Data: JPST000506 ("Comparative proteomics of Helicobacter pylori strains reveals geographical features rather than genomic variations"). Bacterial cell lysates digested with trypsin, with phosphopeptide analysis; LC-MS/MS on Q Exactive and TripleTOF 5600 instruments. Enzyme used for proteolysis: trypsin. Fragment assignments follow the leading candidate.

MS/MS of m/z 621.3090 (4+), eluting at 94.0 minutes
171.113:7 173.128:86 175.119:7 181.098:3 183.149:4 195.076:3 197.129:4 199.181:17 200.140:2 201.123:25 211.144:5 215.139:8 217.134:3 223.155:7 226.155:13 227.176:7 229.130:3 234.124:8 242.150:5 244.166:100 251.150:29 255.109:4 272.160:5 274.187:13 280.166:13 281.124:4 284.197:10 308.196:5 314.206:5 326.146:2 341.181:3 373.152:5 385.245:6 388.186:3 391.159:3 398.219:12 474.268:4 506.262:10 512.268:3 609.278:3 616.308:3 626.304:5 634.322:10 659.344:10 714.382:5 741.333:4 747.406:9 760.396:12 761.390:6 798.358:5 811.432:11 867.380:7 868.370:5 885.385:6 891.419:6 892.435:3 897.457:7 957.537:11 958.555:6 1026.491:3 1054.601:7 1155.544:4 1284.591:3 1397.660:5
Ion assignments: no ion series assigned
Peptide call: unassigned
Measured neutral mass: 2481.207 Da